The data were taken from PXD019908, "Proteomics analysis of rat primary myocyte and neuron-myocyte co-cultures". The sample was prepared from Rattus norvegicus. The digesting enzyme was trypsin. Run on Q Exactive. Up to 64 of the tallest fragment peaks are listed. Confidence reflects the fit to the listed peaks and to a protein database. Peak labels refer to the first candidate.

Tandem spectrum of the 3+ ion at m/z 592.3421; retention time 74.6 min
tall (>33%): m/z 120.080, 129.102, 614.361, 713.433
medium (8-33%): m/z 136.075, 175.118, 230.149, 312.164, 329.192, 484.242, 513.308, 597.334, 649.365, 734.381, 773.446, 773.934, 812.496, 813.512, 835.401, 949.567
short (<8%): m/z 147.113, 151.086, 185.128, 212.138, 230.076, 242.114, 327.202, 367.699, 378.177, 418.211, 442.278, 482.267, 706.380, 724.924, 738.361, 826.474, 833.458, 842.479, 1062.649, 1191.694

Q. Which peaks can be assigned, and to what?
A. {"175.118": "y1 +R", "329.192": "y3 +PG", "442.278": "y4 +L", "513.308": "y5 +A", "614.361": "y6 +T", "713.433": "y7 +V", "812.496": "y8 +V", "949.567": "y9 +H", "1062.649": "y10 +L", "1191.694": "y11 +E", "724.924": "y14 2+ +SGL", "773.446": "y15 2+ +P", "230.149": "b2 +KT", "327.202": "b3 +P", "826.474": "b8", "482.267": "b9 2+ +H", "312.164": "y3-NH3", "597.334": "y6-NH3", "212.138": "b2-H2O", "185.128": "internal-AL", "242.114": "internal-PSG", "484.242": "internal-PSGLE"}

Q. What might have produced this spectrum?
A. KTPSGLELHVVTALPGR (99%)

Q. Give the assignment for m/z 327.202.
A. The peak at m/z 327.202 is assigned to b3, which represents the first 3 residues (KTP), charge 1+.

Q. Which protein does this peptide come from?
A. Glutathione reductase (Gsr, A0A8I6A0A3), residues 280 to 296.